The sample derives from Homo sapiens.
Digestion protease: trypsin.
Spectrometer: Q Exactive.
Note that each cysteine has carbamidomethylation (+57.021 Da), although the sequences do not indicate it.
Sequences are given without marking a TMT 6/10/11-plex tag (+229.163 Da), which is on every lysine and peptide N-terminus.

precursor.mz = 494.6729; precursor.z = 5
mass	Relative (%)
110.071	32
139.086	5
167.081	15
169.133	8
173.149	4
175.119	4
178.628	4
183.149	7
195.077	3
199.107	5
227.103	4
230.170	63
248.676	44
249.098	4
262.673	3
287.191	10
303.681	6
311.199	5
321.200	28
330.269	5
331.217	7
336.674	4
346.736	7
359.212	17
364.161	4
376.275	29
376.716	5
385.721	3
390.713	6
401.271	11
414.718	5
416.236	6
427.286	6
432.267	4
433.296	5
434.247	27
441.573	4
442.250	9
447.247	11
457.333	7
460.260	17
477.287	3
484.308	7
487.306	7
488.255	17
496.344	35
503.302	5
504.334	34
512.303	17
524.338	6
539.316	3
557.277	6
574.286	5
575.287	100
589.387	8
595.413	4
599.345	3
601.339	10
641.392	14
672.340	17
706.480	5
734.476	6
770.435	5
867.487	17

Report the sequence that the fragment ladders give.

The 5+ precursor ion, m/z 494.6729, has neutral mass 2468.328 Da.

y ions, from the C-terminus, starting at water plus a proton (19.018):
y1 376.275: +357.257 = K(+229.16)
y2 504.334: +128.059 = Q
y3 641.392: +137.058 = H
y4 770.435: +129.043 = E
y5 867.487: +97.052 = P
MH+ - last y ion: 1601.85 = a gap that this step does not resolve

The b series goes from the N-terminus, and its starting value is a proton (1.007):
b1 359.212: +358.205 = E with the terminal +229.16
b2 460.260: +101.048 = T
b3 575.287: +115.027 = D
b4 672.340: +97.053 = P

b 672.340 plus y 867.487 differs from the neutral mass plus two protons by 930.52 = a gap that this step does not resolve

What the steps support is ETDP[gap 930.52]PEHQK; they leave the rest open.

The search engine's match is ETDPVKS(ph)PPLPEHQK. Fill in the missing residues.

VK(tmt)S(ph)PPL weighs 930.514, for the gap of 930.52.
Calculated mass 2468.328 Da; observed 2468.328 Da.

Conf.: 0.99
Fragment ions: 376.275 [y1]; 504.334 [y2]; 641.392 [y3]; 321.200 [y3(2+)]; 770.435 [y4]; 385.721 [y4(2+)]; 867.487 [y5]; 434.247 [y5(2+)]; 539.316 [y7(2+)]; 359.212 [b1]; 460.260 [b2]; 575.287 [b3]; 672.340 [b4]; 487.306 [y2-17]; 376.716 [y4-18(2+)]; 442.250 [b2-18]; 557.277 [b3-18]; 599.345 [b7-98(2+)]; 331.217 [a1]; 432.267 [a2]; 199.107 [int(PE-28)]; 227.103 [int(PE)]; 364.161 [int(PEH)]; 457.333 [int(VK)]; 110.071 [imm H]; 230.170 [tag ion]